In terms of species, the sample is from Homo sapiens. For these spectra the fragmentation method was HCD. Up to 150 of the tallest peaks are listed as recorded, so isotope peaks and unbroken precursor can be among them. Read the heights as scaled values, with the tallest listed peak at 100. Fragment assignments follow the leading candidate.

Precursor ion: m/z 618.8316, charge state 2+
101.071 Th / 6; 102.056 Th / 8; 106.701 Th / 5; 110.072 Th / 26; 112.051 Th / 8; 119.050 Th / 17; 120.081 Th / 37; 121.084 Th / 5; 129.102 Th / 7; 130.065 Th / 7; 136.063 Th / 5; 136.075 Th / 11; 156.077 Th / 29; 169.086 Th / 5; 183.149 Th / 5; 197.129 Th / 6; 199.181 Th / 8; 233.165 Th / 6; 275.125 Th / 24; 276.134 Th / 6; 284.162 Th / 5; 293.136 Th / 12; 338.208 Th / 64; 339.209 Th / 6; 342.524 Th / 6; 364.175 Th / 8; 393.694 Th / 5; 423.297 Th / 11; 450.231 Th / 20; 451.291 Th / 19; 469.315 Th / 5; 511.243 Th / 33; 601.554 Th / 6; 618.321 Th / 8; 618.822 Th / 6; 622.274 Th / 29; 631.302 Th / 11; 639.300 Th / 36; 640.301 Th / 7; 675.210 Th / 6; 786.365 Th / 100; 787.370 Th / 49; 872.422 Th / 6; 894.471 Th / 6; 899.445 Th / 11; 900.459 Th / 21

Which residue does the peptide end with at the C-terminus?
That is histidine (H).

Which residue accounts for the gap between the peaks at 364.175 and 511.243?
The match is phenylalanine (F): gap 147.068, residue mass 147.068.

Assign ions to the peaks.
mz,ion
101.071,imm. Q
110.072,imm. H
120.081,imm. F
121.084,imm. F 13C
156.077,y(1)
197.129,a(2)
275.125,y(2)-H2O
276.134,internal-FQ
293.136,y(2)
338.208,b(3)
339.209,b(3) 13C
364.175,y(3)
423.297,a(4)
450.231,y(7)(2+)
451.291,b(4)
511.243,y(4)
622.274,y(5)-NH3
639.300,y(5)
640.301,y(5) 13C
786.365,y(6)
787.370,y(6) 13C
899.445,y(7)

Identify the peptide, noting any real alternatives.
[Gln->pyro-Glu]-QLLLFQFAHH (confident)

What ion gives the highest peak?
It is y(6) at m/z 786.365: the last 6 residues (FQFAHH), charge 1+.

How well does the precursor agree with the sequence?
Since the calculated m/z is 618.8298, the error works out to +2.8 ppm.

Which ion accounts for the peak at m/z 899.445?
Ion: y(7). m/z: 899.445. Corresponds to the last 7 residues (LFQFAHH), charge 1+.

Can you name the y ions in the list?
y1, y2, y3, y4, y5, y6 and y7.